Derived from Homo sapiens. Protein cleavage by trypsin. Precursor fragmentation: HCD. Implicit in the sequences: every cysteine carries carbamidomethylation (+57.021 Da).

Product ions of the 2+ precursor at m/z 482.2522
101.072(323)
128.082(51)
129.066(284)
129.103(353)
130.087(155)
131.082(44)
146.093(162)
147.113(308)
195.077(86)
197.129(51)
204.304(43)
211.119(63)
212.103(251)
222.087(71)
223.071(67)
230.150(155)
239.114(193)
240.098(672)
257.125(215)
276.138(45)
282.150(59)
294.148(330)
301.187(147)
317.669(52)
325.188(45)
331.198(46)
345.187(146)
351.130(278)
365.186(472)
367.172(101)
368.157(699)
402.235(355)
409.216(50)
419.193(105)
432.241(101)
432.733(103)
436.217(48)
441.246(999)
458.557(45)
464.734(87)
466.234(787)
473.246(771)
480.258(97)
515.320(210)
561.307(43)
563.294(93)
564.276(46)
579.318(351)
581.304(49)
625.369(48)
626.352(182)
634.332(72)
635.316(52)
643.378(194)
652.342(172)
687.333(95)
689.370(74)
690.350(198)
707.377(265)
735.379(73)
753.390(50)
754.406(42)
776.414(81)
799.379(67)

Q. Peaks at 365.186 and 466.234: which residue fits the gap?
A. Taking the difference yields 101.048, in agreement with threonine (T), residue mass 101.048.

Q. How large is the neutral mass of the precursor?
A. 962.490 Da, from (m/z − 1.00728) × 2.

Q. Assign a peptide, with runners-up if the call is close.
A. QQQLTAM(+15.99)K - very high, 99%

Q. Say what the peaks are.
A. 147.113 is y1, 294.148 is y2, 365.186 is y3, 466.234 is y4, 579.318 is y5, 707.377 is y6, 257.125 is b2, 129.103 is y1-H2O, 130.087 is y1-NH3, 230.150 is y2-CH4SO, 276.138 is y2-H2O, 301.187 is y3-CH4SO, 402.235 is y4-CH4SO, 515.320 is y5-CH4SO, 561.307 is y5-H2O, 643.378 is y6-CH4SO, 689.370 is y6-H2O, 690.350 is y6-NH3, 345.187 is y6-H2O²⁺, 409.216 is y7-H2O²⁺, 239.114 is b2-H2O, 240.098 is b2-NH3, 367.172 is b3-H2O, 368.157 is b3-NH3, 480.258 is b4-H2O, 581.304 is b5-H2O, 652.342 is b6-H2O, 753.390 is b7-CH4SO, 799.379 is b7-H2O, 101.072 is a1, 473.246 is prec-H2O²⁺